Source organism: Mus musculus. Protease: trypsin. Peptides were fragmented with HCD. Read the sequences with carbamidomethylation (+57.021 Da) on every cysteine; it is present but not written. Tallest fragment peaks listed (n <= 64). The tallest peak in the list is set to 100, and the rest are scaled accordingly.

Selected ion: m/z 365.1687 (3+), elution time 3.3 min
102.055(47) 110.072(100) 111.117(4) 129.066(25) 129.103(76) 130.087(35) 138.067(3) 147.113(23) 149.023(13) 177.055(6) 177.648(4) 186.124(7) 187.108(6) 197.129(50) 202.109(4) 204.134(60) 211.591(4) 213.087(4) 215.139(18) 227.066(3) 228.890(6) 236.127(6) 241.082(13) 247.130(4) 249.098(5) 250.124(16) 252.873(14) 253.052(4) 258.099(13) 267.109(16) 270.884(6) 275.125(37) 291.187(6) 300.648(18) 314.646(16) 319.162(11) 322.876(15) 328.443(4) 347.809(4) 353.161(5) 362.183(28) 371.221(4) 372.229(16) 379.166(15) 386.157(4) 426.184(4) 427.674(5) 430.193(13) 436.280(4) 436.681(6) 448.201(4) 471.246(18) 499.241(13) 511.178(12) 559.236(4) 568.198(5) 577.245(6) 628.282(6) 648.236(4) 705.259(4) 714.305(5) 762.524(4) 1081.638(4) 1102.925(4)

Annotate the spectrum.
  102.055 a1
  110.072 imm H
  129.103 y1-18
  130.087 y1-17
  147.113 y1
  186.124 y2-18
  187.108 y2-17
  204.134 y2
  215.139 a2
  247.130 internal-HH-28
  249.098 internal-HE-18
  250.124 b4-18^2
  267.109 internal-HE
  275.125 internal-HH
  314.646 b5-18^2
  319.162 y3
  362.183 b3-18
  379.166 b6-18^2
  426.184 y7^2
  430.193 y4-18
  436.681 b7-18^2
  448.201 y4
  499.241 b4-18
  511.178 internal-HEED
  559.236 y5-18
  577.245 y5
  628.282 b5-18
  714.305 y6

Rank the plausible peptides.
EIHHEEDGK
Conf.: 0.99
Alternatives: none in contention